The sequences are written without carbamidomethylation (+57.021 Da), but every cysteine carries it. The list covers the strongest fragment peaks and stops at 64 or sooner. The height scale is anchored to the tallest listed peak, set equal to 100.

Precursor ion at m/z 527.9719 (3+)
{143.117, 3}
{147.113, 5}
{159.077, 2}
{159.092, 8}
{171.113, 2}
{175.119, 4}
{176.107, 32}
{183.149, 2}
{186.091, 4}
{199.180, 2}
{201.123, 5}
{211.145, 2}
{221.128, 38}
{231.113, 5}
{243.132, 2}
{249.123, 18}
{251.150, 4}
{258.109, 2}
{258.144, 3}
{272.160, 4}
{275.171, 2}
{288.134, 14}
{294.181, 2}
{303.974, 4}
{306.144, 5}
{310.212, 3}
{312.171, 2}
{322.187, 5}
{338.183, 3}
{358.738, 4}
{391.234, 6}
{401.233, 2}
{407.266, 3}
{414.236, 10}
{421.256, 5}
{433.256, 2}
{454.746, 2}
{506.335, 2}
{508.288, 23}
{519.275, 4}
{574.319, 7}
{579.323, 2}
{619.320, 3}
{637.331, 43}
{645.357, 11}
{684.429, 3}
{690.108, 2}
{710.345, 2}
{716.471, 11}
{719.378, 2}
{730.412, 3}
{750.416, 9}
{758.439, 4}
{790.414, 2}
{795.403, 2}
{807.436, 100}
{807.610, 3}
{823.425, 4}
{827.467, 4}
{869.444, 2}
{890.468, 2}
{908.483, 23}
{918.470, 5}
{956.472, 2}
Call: IHSIQGTEPLVLFK
Estimated confidence: fairly high
Modifications: none; Monoisotopic mass: 1580.8926 Da; Error: +0.8 ppm; Intensity explained: 9%; Cleavages seen: 9 of 13; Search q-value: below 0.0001; Protein's organism: Bos taurus; Observed mass: 1580.894 Da; Order not shown by the fragments: I1-H2, I4-Q5, G6-E8
Fragment matches: y1 (147.113) | b2 (251.150) | y2 (294.181) | y5^2 (310.212) | b3 (338.183) | y6^2 (358.738) | y3 (407.266) | b4-18 (433.256) | y4 (506.335) | b5 (579.323) | b6-17 (619.320) | y6 (716.471) | b7-18 (719.378)
Likely co-fragmented peptide: FTGLESVFR, 2+, precursor 528.28. Ions: y1 (175.119) | b2 (249.123) | b3 (306.144) | y2 (322.187) | y3 (421.256) | y4 (508.288) | y5 (637.331) | y6 (750.416) | y7 (807.436) | y8 (908.483)

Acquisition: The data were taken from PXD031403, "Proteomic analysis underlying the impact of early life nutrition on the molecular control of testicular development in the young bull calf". The material is from Bos taurus. Enzyme used for proteolysis: trypsin. The instrument in this experiment was Q Exactive; ions were fragmented by HCD.